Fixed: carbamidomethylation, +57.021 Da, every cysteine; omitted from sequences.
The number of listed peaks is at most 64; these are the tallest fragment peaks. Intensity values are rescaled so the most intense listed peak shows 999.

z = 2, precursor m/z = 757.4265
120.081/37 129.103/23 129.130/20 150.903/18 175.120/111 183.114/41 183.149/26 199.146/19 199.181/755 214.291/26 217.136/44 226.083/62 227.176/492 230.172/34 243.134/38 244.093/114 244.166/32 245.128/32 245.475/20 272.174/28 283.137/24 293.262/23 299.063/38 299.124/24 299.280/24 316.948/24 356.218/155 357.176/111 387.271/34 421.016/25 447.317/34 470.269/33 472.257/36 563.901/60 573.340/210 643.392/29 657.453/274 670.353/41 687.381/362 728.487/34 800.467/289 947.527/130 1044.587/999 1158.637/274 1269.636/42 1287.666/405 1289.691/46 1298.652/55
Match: IIENPFLNGEVIR - 99%
Modified residues: none | Elemental formula: C69H112N18O20 | Calculated monoisotopic mass: 1512.8300 Da | Error: +5.6 ppm | Matched intensity: 83% | Protein: 3-hydroxyacyl-CoA dehydrogenase type-2 (HSD17B10, Q99714) | Neutral mass: 1512.838 Da
Fragment assignments: {"imm F": 120.081, "y1": 175.120, "a2": 199.181, "int PF-CO": 217.136, "int EN-H2O": 226.083, "b2": 227.176, "int IE": 243.134, "int EN": 244.093, "int PF": 245.128, "b3": 356.218, "int IEN": 357.176, "y3": 387.271, "b4": 470.269, "int NPFL": 472.257, "y5": 573.340, "y6-NH3": 670.353, "y6": 687.381, "y7": 800.467, "y8": 947.527, "y9": 1044.587, "y10": 1158.637, "y11-H2O": 1269.636, "y11": 1287.666}

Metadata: This one is from Homo sapiens. Experimental condition: strain: HEK293T; material: cells; method: Q Exactive, data-dependent MS/MS. Precursors were fragmented using HCD.